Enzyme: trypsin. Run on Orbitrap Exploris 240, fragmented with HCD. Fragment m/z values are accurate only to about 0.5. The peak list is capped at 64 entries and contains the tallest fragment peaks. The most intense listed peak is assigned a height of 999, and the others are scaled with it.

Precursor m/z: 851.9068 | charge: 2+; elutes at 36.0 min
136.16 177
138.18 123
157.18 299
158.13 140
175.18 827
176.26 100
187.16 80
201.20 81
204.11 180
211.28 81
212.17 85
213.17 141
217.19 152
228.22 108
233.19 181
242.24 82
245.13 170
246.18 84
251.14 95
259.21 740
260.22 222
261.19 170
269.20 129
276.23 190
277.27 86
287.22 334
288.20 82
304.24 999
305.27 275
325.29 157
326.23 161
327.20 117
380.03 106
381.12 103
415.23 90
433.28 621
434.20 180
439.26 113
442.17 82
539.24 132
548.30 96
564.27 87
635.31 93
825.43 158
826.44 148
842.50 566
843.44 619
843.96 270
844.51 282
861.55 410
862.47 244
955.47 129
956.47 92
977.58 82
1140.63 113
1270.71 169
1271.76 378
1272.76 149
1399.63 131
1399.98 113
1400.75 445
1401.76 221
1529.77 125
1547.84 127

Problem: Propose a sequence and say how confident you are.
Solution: RFPYYDIISDEER
P(correct): 99%
Other contenders: none close

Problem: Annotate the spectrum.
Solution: imm Y (136.16), y1-H2O (157.18), y1 (175.18), a2 (276.23), b2-NH3 or y2-NH3 (287.22), y2 or b2 (304.24), y3-H2O (415.23), y3 (433.28), y3 isotope (434.20), y4 (548.30), b4 (564.27), y5 (635.31), b6-NH3 (825.43), b6 (842.50), y7 (861.55), y7 isotope (862.47), b7 (955.47), b7 isotope (956.47), b10 (1270.71), y11 or b11 (1399.63), y12-NH3 (1529.77)

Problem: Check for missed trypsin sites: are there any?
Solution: The peptide has 1, after R1.

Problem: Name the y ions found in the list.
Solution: y1, y3, y4, y5 and y7.